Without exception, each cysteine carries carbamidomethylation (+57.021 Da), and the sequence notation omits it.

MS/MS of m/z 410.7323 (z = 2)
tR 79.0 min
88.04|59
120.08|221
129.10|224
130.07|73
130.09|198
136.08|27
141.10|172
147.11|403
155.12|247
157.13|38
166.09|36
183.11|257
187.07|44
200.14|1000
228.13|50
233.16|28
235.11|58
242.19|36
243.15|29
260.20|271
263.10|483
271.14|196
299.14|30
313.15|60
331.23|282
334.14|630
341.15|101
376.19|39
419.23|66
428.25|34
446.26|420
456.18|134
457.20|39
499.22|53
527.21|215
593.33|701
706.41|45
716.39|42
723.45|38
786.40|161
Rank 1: NIFDALK
P(correct): 0.99
Error: +1.2 ppm; Explained intensity: 71%; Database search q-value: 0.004; Protein: Mitochondrial carrier protein (g.18897, A0A1B6FGU0); Residues: 17-23; Order not fixed by the main ion series: none
Explained peaks:
120.08: imm(F)
129.10: y1-H2O
130.09: y1-NH3
147.11: y1
187.07: int(DA)
200.14: a2
228.13: b2
235.11: int(FD-CO)
242.19: y2-H2O
260.20: y2
263.10: int(FD)
331.23: y3
334.14: int(FDA)
376.19: int(IFD)
428.25: y4-H2O
446.26: y4
593.33: y5
706.41: y6

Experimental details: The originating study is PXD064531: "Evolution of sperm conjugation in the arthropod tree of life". Sample details: organism: Cuerna striata; material: spermatostyles (pooled from several males); extract: SDS-PAGE gel slice, in-gel tryptic digest; fraction: gel slice 2. Cleavage enzyme: trypsin. MS/MS acquired on Orbitrap Fusion Lumos.